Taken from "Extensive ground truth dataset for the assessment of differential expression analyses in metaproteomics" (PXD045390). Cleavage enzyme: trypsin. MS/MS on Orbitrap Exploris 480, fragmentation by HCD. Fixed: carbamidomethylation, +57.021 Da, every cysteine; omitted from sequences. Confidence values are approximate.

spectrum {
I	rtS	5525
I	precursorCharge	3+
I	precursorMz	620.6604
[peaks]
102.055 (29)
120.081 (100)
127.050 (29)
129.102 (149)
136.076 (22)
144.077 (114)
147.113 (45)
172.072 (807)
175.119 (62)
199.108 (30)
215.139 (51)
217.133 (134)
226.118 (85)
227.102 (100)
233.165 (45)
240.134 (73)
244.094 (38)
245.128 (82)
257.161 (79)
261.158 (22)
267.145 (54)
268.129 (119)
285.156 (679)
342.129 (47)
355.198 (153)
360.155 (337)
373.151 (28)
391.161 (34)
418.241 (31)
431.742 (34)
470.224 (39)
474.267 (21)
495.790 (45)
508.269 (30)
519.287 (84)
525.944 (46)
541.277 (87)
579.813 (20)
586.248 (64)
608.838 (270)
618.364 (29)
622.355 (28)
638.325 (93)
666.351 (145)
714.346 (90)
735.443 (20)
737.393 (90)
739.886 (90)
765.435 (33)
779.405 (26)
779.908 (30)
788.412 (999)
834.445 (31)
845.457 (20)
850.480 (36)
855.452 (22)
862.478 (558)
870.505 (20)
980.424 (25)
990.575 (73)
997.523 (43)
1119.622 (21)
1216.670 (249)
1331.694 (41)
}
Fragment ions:
mz,ion
788.412,y14++
172.072,b2
285.156,b3
862.478,y8
360.155,PFD internal
608.838,y11++
1216.670,y11
355.198,PEK internal
666.351,y12++
217.133,PF-CO internal
268.129,b3-NH3
144.077,a2
227.102,PE internal
120.081,imm. F
739.886,y13++
714.346,PFDPEK internal
519.287,y5
245.128,PF internal
257.161,a3
990.575,y9
586.248,PFDPE internal
175.119,y1
267.145,b3-H2O
342.129,DPE internal
525.944,y14+++
495.790,y9++
1331.694,y12
470.224,DPEK internal
431.742,y8++
418.241,y4
199.108,PE-CO internal
779.908,y14-H2O++ isotope
102.055,imm. E
779.405,y14-H2O++
1119.622,y10
845.457,y8-NH3
Putative peptide: NGIPFDPEKPFVTSGVR, near certain, 99%
Modified residues: none
Molecular formula: C85H130N22O25
Calculated mass: 1858.9577 Da
Matched intensity: 82%
Cleavages seen: 11 of 16
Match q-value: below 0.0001
Observed mass: 1858.959 Da